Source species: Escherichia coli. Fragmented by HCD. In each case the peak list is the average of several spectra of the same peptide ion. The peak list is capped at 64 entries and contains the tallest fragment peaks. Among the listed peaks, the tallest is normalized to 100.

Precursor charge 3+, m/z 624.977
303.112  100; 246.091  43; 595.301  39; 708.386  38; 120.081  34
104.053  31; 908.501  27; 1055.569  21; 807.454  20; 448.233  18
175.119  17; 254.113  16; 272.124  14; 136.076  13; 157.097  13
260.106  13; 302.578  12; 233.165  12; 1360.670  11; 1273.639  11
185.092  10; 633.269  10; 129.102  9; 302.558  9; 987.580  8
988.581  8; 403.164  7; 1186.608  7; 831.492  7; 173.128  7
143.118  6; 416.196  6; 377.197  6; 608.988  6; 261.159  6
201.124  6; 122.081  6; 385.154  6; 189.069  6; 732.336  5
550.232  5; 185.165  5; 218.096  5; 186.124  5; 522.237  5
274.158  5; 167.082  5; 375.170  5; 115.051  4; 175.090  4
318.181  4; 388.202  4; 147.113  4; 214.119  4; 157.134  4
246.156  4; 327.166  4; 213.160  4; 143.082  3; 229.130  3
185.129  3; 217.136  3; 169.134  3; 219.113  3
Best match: AM(+43.01)GIPSSMFTVIFAMAR (near certain)
PTMs: carbamylation on M2
Molecular formula: C83H133N21O22S3
Share of listed intensity explained: 75%
Backbone bonds with an ion: 15 of 16
Protein match: Citrate synthase (gltA, P0ABH7)
Annotated peaks: 175.119 y1+, 246.156 y2+, 377.197 y3+, 448.233 y4+, 595.301 y5+, 708.386 y6+, 807.454 y7+, 908.501 y8+, 1055.569 y9+, 1186.608 y10+, 1273.639 y11+, 1360.670 y12+, 246.091 b2+, 303.112 b3+, 416.196 b4+, 229.130 y2-NH3+, 218.096 a2+, 388.202 a4+, 157.097 int. PS-CO, 167.082 int. PS-H2O, 173.128 int. TV-CO, 185.092 int. PS, 185.165 int. VI-CO, 201.124 int. TV, 213.160 int. VI, 219.113 int. FA, 233.165 int. IF-CO, 254.113 int. PSS-H2O, 261.159 int. IF, 272.124 int. PSS, 403.164 int. PSSM, 550.232 int. PSSMF, 104.053 imm. M, 120.081 imm. F